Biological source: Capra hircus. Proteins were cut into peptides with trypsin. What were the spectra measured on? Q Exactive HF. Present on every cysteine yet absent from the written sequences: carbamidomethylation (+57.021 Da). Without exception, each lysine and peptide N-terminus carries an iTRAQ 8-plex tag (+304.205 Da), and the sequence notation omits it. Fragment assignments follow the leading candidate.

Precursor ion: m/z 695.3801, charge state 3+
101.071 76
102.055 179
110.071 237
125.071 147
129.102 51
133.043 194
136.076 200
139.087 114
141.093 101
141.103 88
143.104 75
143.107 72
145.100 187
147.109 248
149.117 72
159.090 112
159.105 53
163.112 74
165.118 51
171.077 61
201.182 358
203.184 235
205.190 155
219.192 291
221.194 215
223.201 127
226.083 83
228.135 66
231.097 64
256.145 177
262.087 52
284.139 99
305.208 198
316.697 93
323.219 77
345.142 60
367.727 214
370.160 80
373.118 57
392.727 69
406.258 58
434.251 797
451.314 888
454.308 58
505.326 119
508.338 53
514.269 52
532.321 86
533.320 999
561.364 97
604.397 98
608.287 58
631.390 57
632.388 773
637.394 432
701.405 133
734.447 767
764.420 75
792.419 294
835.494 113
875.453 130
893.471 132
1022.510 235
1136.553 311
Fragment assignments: imm E at 102.055, imm C(cam) at 133.043, imm W at 159.090, internal-NL at 228.135, internal-TE at 231.097, internal-PW-CO at 256.145, internal-CT at 262.087, internal-PW at 284.139, whole tag at 305.208, internal-TEN at 345.142, y3(2+) at 367.727, a1 at 406.258, b1 at 434.251, y1 at 451.314, a2 at 505.326, b2 at 533.320, a3 at 604.397, b3 at 632.388, y2 at 637.394, y3 at 734.447, a4 at 764.420, b4 at 792.419, y4 at 835.494, b5-H2O at 875.453, b5 at 893.471, b6 at 1022.510, b7 at 1136.553
Peptide call: EVVCTENLTPWK (confidence 0.99)
Theoretical neutral mass: 2083.1233 Da
Matched intensity: 64%
Measured neutral mass: 2083.118 Da
Order not fixed by the main ion series: none